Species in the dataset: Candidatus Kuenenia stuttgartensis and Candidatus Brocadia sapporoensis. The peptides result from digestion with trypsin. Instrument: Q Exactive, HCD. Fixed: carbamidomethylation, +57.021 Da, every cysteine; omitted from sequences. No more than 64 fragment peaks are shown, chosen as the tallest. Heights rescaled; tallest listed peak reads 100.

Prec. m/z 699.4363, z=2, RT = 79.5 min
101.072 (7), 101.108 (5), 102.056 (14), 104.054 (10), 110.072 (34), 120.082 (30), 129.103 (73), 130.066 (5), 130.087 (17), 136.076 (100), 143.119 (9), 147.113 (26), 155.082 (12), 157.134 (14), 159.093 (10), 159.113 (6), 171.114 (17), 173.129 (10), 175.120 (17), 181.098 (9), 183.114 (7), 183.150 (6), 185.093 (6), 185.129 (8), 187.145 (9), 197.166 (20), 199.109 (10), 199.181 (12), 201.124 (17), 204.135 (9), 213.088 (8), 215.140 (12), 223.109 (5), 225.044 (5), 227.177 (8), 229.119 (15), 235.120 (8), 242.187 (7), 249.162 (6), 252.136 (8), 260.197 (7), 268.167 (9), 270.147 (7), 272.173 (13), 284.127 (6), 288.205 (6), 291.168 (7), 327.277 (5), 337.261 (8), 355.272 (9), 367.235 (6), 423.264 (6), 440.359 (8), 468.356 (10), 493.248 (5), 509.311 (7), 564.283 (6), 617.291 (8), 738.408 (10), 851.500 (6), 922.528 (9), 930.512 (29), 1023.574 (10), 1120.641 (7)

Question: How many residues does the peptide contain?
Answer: Peptide length = 14 residues.

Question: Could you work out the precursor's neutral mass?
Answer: In daltons, 1396.858, from (m/z − 1.00728) × 2.

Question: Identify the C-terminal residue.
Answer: It is lysine (K).

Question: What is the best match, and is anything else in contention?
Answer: {"KLIIPGLVAAMSGK": "99%"}

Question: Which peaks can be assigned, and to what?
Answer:
ion	m/z
a1	101.108
M immonium	104.054
y1-H2O	129.103
y1-NH3	130.087
y1	147.113
y2	204.135
b2	242.187
y3	291.168
a3	327.277
b3-H2O	337.261
b3	355.272
a4	440.359
b4	468.356
y5	493.248
y6	564.283
y10	930.512
Probably co-isolated: GGYPTALSLDYIK [z=2] - y2 260.197, y3 423.264, y6 738.408, y8 922.528, y9 1023.574